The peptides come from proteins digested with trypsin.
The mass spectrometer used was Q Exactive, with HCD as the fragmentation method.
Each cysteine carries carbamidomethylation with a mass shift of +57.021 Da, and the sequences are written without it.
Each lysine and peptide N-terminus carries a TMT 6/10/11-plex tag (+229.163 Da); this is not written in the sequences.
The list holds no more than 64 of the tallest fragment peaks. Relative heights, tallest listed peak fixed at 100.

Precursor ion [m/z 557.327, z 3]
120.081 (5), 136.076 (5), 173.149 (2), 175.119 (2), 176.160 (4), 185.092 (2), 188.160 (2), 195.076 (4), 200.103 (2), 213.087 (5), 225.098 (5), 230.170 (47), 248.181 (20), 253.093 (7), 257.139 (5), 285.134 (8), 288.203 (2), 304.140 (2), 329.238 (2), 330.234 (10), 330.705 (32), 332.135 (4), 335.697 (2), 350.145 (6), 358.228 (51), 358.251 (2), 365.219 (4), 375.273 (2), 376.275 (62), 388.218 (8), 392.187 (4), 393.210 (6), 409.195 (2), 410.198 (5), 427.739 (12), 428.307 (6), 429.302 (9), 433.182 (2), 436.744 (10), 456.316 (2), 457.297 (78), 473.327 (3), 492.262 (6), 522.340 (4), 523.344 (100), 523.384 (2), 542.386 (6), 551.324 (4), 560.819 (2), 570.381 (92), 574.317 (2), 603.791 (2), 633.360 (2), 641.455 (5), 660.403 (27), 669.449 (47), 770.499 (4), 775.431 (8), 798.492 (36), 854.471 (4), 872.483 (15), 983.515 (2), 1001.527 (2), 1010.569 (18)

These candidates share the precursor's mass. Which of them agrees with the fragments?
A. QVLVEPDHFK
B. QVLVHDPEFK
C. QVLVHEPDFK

(A)

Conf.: confident
Identified fragments: imm F (120.081), int(PD-CO) (185.092), int(PD) (213.087), int(DH-CO) (225.098), tag ion (230.170), int(DH) (253.093), int(HF-CO) (257.139), int(HF) (285.134), a1 (330.234), y3^2 (330.705), int(PDH) (350.145), b1 (358.228), y1 (376.275), y4^2 (388.218), y5-H2O^2 (427.739), a2 (429.302), y5^2 (436.744), b2 (457.297), y6-H2O^2 (492.262), y2 (523.344), a3 (542.386), precursor-H2O^3 (551.324), b3 (570.381), b8^2 (574.317), a4 (641.455), y3 (660.403), b4 (669.449), a5 (770.499), y4 (775.431), b5 (798.492), y5-H2O (854.471), y5 (872.483), y6-H2O (983.515), y6 (1001.527), b7 (1010.569)